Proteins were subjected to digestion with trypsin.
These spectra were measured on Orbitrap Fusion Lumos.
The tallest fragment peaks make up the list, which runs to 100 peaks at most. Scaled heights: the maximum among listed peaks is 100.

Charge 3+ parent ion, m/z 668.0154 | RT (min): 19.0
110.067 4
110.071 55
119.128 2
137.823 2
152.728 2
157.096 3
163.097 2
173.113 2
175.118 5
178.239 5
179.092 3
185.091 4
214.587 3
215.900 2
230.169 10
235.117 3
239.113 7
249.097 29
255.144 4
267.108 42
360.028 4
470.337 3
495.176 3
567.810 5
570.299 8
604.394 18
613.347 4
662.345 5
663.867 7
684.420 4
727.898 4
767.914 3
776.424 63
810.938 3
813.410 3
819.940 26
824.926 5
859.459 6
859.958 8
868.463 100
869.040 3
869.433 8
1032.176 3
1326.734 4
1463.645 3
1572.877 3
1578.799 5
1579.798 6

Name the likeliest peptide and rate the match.
[+42.0106]-SHPSPQTK[+229.1629]PSNPSNPR
ID confidence: 99%
Close rivals: none

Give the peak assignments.
868.463: y14++, 776.424: y12++, 110.071: imm H, 267.108: b2, 249.097: b2-H2O, 819.940: y13++, 230.169: cleaved tag, 859.958: y14-NH3++, 570.299: y5, 239.113: a2, 663.867: y10++, 859.459: y14-H2O++, 175.118: y1, 567.810: b8++, 662.345: precursor-NH3+++, 1326.734: y10, 613.347: y9++, 185.091: int. PS, 727.898: y11++, 684.420: int. PQTK[+229.1629], 255.144: y2-NH3, 235.117: int. HP, 767.914: y12-NH3++, 810.938: y13-H2O++, 157.096: int. PS-CO

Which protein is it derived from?
Peptidyl-prolyl cis-trans isomerase D (PPID, G3XEW7), residues 2 to 17.

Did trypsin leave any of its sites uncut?
None.